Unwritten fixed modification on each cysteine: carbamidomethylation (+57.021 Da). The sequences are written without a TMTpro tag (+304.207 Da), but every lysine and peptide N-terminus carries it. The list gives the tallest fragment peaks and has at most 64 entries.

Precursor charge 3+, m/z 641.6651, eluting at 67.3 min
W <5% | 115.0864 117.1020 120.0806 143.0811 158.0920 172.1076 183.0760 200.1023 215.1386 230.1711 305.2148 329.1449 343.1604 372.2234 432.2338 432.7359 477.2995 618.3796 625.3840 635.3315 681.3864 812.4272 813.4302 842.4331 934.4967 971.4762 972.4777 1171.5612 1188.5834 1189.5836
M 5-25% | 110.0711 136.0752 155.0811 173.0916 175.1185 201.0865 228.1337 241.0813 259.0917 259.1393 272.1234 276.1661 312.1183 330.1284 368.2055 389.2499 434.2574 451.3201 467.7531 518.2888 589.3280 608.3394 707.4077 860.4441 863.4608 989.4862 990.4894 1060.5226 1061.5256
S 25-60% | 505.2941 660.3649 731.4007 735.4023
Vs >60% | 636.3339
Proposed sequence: EAMVQAEEAAAEITR
Assignment confidence: 99%
Modifications: only the fixed ones
Calculated monoisotopic mass: 1921.9740 Da
Share of listed intensity explained: 87%
Bond coverage: 14 of 14
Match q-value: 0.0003
Observed mass: 1921.973 Da
Order not shown by the fragments: none
What each peak is:
| m/z | ion |
|---|---|
| 636.3339 | b3 |
| 505.2941 | b2 |
| 735.4023 | b4 |
| 660.3649 | y6 |
| 731.4007 | y7 |
| 860.4441 | y8 |
| 589.3280 | y5 |
| 1061.5256 | y10+i |
| 175.1185 | y1 |
| 990.4894 | y9+i |
| 201.0865 | int AE |
| 1060.5226 | y10 |
| 989.4862 | y9 |
| 863.4608 | b5 |
| 434.2574 | b1 |
| 228.1337 | int VQ |
| 389.2499 | y3 |
| 608.3394 | a3 |
| 518.2888 | y4 |
| 173.0916 | int AE-CO |
| 259.1393 | y2-NH3 |
| 259.0917 | int EE |
| 276.1661 | y2 |
| 312.1183 | int AEE-H2O |
| 707.4077 | a4 |
| 330.1284 | int AEE |
| 272.1234 | int EAA |
| 241.0813 | int EE-H2O |
| 934.4967 | b6 |
| 200.1023 | int QA |
| 842.4331 | y8-H2O |
| 143.0811 | int AA |
| 343.1604 | int EAAA |
| 183.0760 | int AE-H2O |
| 172.1076 | int QA-CO |
| 1171.5612 | y11-NH3 |
| 329.1449 | int QAE |
| 972.4777 | y9-H2O+i |
| 305.2148 | cleaved tag |
| 115.0864 | int AA-CO |
| 158.0920 | y1-NH3 |
| 971.4762 | y9-H2O |
| 477.2995 | a2 |
| 372.2234 | y3-NH3 |
| 1188.5834 | y11 |
| 215.1386 | int IT |

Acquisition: This one is from Homo sapiens. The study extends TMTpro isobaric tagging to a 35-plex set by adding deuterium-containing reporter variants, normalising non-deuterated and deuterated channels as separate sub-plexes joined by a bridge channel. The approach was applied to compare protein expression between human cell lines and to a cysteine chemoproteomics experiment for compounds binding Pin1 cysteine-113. Experimental condition: material: cells. Protease: trypsin. These are HCD spectra.